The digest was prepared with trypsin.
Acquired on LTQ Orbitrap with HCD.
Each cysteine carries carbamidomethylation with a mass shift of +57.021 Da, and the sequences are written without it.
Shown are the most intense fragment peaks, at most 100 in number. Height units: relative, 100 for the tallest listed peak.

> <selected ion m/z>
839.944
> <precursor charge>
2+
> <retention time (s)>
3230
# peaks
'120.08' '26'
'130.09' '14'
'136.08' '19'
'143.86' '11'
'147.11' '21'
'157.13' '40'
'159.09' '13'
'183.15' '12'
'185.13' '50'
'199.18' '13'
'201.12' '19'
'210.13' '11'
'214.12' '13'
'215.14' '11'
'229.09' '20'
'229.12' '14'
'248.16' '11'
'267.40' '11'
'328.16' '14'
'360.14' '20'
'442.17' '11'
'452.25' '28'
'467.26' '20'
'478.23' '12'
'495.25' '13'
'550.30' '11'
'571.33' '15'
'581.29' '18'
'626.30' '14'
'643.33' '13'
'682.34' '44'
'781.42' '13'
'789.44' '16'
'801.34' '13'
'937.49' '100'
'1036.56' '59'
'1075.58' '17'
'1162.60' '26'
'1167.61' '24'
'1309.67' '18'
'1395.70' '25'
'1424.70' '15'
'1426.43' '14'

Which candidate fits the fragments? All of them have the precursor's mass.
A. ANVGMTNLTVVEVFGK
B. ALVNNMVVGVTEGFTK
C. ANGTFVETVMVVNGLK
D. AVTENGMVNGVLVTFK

Best fit: B

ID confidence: very strong, 98%
Fragment matches:
  147.11 y1 +K
  248.16 y2 +T
  452.25 y4 +GF
  581.29 y5 +E
  682.34 y6 +T
  781.42 y7 +V
  937.49 y9 +VG
  1036.56 y10 +V
  1167.61 y11 +M
  1395.70 y13 +NN
  185.13 b2 +AL
  643.33 b6
  130.09 y1-17
  495.25 b5-17
  626.30 b6-17
  157.13 a2
  201.12 internal-VT
  214.12 internal-VN
  229.09 internal-NN
  328.16 internal-VNN
  360.14 internal-NNM
  120.08 immonium F